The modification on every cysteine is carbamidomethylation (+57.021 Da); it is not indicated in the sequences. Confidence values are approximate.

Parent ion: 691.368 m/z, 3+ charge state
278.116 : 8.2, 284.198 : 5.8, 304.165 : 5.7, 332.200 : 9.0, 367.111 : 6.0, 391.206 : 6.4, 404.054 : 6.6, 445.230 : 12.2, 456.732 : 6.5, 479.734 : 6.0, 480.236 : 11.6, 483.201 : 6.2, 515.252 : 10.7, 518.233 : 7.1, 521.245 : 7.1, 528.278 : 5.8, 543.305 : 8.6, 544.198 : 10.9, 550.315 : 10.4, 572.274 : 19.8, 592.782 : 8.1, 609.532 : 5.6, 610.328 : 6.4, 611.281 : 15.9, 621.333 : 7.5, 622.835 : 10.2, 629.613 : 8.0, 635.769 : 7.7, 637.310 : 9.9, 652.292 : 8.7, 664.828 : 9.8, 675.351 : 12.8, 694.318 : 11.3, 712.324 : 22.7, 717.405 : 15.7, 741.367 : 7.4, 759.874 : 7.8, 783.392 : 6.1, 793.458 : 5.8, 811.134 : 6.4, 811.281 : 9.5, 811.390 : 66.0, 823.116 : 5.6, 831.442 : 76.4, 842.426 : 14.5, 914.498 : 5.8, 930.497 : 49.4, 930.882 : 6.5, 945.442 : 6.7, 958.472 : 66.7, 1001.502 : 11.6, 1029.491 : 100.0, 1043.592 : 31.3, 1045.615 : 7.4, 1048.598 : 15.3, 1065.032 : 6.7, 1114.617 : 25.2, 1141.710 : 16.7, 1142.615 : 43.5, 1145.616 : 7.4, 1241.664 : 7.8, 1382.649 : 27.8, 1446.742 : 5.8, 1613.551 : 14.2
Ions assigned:
717.405 y5
831.442 y6
930.497 y7
1043.592 y8
1114.617 y9
611.281 b5
712.324 b6
811.390 b7
958.472 b8
479.734 b8++
1029.491 b9
515.252 b9++
1241.664 b11
621.333 b11++
759.874 b13++
622.835 y10-NH3++
694.318 b6-H2O
1001.502 a9
284.198 internal ALV
Proposed peptide: [Glu->pyro-Glu]-ELDRDTVFALVNYIFFK [likely, 65%]

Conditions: Species of origin: Homo sapiens. The enzyme used for digestion was trypsin. The instrument was maXis.